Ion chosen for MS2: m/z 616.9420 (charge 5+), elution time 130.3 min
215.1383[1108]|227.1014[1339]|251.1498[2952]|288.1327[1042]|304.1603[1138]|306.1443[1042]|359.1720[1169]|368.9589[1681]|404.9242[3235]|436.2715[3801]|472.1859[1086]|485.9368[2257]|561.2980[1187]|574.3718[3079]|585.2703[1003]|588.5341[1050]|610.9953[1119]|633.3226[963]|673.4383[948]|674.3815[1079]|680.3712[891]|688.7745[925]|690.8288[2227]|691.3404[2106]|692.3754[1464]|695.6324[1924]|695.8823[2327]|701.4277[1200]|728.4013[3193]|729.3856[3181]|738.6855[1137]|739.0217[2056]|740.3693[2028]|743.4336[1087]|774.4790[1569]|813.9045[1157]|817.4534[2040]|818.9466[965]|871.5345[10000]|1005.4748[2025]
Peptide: GFTAAGILSAHKIIASSPEMNLPTVSALRK (uncertain, 60%)
Assignments: b3-H2O 288.1327 | b3 306.1443 | b4-H2O 359.1720 | y8++ 436.2715 | PEMN internal 472.1859 | y13+++ 485.9368 | y5 574.3718 | PEMNL internal 585.2703 | y6 673.4383 | y13++ 728.4013 | y7 774.4790 | y8 871.5345

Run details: Organisms in this study: Homo sapiens and Mus musculus. Digested with trypsin. Mass spectrometer used: Q Exactive.